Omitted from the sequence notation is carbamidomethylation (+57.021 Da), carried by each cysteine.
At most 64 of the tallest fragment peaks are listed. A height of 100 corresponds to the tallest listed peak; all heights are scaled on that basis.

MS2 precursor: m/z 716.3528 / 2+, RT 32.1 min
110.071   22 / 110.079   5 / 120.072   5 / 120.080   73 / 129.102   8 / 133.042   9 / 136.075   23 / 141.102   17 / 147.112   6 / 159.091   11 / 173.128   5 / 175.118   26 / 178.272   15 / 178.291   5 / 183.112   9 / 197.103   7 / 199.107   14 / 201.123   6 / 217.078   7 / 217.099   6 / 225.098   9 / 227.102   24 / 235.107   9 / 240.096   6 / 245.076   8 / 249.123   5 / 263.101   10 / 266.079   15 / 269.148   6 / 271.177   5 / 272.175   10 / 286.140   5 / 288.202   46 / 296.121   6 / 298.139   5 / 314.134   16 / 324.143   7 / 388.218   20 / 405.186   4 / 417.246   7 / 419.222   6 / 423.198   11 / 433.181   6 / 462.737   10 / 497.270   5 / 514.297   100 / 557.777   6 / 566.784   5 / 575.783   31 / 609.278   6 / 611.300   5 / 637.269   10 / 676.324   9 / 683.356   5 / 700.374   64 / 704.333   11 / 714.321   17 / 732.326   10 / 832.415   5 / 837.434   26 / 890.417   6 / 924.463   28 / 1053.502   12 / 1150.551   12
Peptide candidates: {"[-17.0265]-QVAPESHWPELR": 0.99}
Modified residues: cyclisation to pyroglutamate on the N-terminus
Monoisotopic mass: 1430.6943 Da
Precursor error: -2.2 ppm
Intensity explained: 63%
Cleavages seen: 10 of 11
Neutral mass: 1430.691 Da
Order not shown by the fragments: Q1-V2
Annotated peaks:
y1	175.12
y2	288.20
y3	417.25
y4	514.30
y5	700.37
y6	837.43
y6^2+	419.22
y7	924.46
y7^2+	462.74
y8	1053.50
y9	1150.55
y9^2+	575.78
y10^2+	611.30
b7	732.33
y2-17	271.18
y4-17	497.27
y5-17	683.36
y9-18^2+	566.78
b7-18	714.32
a2	183.11
a7	704.33
int(SH-28)	197.10
int(PE-28)	199.11
int(SH)	225.10
int(PE)	227.10
int(PES-18)	296.12
int(APE)	298.14
int(PES)	314.13
int(HW)	324.14
int(PESHW)	637.27
imm H	110.07
imm W	159.09

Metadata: Taxonomy: Homo sapiens. Proteolysis was carried out with trypsin. Tandem mass spectra were obtained on Thermo Orbitrap Fusion Lumos Tribrid by means of HCD fragmentation.